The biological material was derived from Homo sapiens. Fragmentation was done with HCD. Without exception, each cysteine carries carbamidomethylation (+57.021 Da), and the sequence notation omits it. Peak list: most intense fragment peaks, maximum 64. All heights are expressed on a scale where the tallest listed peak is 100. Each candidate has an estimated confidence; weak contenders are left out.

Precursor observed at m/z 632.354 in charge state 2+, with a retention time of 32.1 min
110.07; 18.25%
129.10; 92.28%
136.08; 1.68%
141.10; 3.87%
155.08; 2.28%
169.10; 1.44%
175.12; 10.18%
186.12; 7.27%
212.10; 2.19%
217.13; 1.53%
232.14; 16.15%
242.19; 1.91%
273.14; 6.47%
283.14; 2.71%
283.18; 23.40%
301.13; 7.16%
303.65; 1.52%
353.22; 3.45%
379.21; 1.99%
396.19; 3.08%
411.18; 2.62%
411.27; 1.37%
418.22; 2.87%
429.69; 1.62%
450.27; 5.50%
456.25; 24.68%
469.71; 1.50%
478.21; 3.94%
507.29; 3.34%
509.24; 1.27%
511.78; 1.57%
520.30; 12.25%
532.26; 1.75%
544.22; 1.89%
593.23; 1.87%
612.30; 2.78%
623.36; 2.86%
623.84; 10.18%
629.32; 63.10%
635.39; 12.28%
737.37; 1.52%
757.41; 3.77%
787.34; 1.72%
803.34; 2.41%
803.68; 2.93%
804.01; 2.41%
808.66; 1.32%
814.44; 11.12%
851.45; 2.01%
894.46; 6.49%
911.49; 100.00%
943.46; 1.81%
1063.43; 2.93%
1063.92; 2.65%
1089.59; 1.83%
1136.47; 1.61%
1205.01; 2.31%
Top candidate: (-17.03)-QLKPGKPNGWR
Est. probability: 0.99
Modifications: cyclisation to pyroglutamate on the N-terminus
Monoisotopic mass: 1262.6884 Da
Share of listed intensity explained: 61%
Backbone bonds with an ion: 8 of 10
Protein: ADP-ribosylhydrolase ARH1 (ADPRH, P54922)
Precursor neutral mass: 1262.693 Da
Residues the ladder does not order: Q1-L2, G9-W10
Fragment annotation:
155.08 int(PG)
175.12 y(1)
186.12 int(GK)
212.10 int(PN)
242.19 int(LK)
283.18 int(KPG)
353.22 b(3)
379.21 y(6) 2+
411.27 int(KPGK)
418.22 y(3)
450.27 b(4)
456.25 y(8) 2+
507.29 b(5)
511.78 y(9)-NH3 2+
520.30 y(9) 2+
532.26 y(4)
612.30 y(5)-NH3
623.84 parent-NH3 2+
629.32 y(5)
635.39 b(6)
757.41 y(6)
814.44 y(7)
894.46 y(8)-NH3
911.49 y(8)
1089.59 b(10)